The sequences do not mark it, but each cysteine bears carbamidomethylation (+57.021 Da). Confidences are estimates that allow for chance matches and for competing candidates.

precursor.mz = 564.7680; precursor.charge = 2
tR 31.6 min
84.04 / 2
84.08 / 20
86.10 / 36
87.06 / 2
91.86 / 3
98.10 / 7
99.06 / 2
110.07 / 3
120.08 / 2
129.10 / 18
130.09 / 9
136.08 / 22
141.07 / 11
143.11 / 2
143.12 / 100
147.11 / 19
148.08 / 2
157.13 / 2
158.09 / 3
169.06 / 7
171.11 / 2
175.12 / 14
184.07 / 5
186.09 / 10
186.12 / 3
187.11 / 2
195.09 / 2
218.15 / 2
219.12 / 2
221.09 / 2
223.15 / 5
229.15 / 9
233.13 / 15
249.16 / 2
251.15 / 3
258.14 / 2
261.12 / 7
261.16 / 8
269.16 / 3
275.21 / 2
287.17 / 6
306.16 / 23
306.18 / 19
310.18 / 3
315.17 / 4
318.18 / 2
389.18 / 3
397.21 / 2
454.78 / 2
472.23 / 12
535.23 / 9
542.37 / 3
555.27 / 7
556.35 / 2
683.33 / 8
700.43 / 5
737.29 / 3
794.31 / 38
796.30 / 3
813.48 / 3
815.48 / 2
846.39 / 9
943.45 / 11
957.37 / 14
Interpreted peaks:
147.11 y1 +K
310.18 y2 +Y
397.21 y3 +S
555.27 y5 +AS
683.33 y6 +Q
846.39 y7 +Y
943.45 y8 +P
472.23 y8(2+)
186.09 b2 +AN
129.10 y1-H2O
130.09 y1-NH3
169.06 b2-NH3
158.09 a2
389.18 int. PYQ
84.04 Imm-Q-NH3
84.08 Imm-K-NH3
87.06 Imm-N
136.08 Imm-Y
Best match: ANPYQASSYK (very high, 99%)
Chemical formula: C50H73N13O17
Calculated monoisotopic mass: 1127.5247 Da
Error: -2.9 ppm
Backbone bonds with an ion: 7 of 9
From protein: THO complex subunit 2 (THO2, P53552)
Protein positions: 1514-1523
Order taken from the database: A1-N2, A6-S7

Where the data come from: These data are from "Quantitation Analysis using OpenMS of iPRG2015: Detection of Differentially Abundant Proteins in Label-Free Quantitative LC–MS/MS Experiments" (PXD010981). In terms of species, the sample is from Saccharomyces cerevisiae. The sample: strain: S288c (ATCC 204508); material: tryptic digest of whole cells with spiked-in protein digests; spike-in mixture: sample 1. Digested with trypsin. Acquisition details: instrument Q Exactive, fragmentation HCD.